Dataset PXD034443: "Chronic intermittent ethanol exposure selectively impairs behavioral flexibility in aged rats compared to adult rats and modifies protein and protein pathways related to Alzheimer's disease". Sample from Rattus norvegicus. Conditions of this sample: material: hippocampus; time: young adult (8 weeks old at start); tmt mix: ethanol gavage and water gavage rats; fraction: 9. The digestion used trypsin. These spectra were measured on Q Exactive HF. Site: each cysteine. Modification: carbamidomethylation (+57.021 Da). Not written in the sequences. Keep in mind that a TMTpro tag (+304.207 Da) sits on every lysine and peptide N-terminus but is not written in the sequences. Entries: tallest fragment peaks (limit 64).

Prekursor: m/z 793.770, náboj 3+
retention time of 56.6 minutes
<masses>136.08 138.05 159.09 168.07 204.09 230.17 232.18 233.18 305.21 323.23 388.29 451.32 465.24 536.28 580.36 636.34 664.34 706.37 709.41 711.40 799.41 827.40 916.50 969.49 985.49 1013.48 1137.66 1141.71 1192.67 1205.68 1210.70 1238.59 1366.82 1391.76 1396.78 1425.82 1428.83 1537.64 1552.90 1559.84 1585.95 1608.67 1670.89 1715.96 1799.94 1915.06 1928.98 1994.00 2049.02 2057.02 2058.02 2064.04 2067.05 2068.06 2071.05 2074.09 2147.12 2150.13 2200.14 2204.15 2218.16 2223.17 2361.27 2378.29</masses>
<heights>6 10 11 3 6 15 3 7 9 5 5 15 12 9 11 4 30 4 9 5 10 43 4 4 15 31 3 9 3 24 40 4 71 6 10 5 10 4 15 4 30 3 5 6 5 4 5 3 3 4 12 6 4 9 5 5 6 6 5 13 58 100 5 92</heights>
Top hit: CAQYWPQKEEK (confidence 99%)
Chemical formula: C89[13C]21H170N20[15N]6O29S; Explained intensity: 39%; Backbone bonds with an ion: 9 of 10; Protein match: Tyrosine-protein phosphatase non-receptor type 1 (Ptpn1, P20417); Protein's organism: Rattus norvegicus; Stretches of unproven order: P6-Q7
Ions assigned: 136.08: imm. Y, 159.09: imm. W, 305.21: tag ion, 451.32: y_1, 465.24: b_1, 536.28: b_2, 580.36: y_2, 636.34: a_3, 664.34: b_3, 709.41: y_3, 799.41: a_4, 827.40: b_4, 916.50: int(PQKEE), 985.49: a_5, 1013.48: b_5, 1141.71: y_4, 1238.59: b_7, 1366.82: y_6, 1552.90: y_7, 1670.89: b_8, 1715.96: y_8, 1799.94: b_9, 1915.06: y_10, 1928.98: b_10